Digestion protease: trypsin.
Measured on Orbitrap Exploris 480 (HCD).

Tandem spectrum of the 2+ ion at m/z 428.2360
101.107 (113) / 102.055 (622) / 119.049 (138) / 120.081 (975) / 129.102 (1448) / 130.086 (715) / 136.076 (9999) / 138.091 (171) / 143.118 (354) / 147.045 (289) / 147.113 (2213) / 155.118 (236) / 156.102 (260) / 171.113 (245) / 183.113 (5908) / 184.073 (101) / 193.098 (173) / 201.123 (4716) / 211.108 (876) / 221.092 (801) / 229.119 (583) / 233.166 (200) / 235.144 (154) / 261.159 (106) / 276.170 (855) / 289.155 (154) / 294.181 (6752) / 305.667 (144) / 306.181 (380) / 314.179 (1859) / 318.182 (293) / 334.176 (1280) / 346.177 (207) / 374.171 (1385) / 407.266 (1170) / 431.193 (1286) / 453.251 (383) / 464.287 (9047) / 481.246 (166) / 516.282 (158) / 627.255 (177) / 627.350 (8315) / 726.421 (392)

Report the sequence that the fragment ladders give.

Precursor m/z = 428.2360, charge = 2+, neutral mass = 854.457 Da.

From a start of water plus a proton (19.018), the y ions read from the C-terminal end:
y1 147.113: +128.095 = K
y2 294.181: +147.068 = F
y3 407.266: +113.085 = L/I
y4 464.287: +57.021 = G
y5 627.350: +163.063 = Y
y6 726.421: +99.071 = V
End of the y ladder to MH+: 129.04 = E

The peptide in the match is EVYGIFK, at 854.454 Da by calculation. The ladders do not distinguish L from I.

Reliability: confident, 99%
Peak annotations: 101.11 = immonium K | 102.06 = a1 | 120.08 = immonium F | 129.10 = y1-H2O | 130.09 = y1-NH3 | 136.08 = immonium Y | 143.12 = GI-CO internal | 147.11 = y1 | 171.11 = GI internal | 193.10 = YG-CO internal | 201.12 = a2 | 211.11 = b2-H2O | 221.09 = YG internal | 229.12 = b2 | 233.17 = IF-CO internal | 261.16 = IF internal | 276.17 = y2-H2O | 294.18 = y2 | 305.67 = y5-NH3^2+ | 314.18 = y5^2+ | 318.18 = GIF internal | 334.18 = YGI internal | 374.17 = b3-H2O | 407.27 = y3 | 431.19 = b4-H2O | 464.29 = y4 | 481.25 = YGIF internal | 627.35 = y5 | 726.42 = y6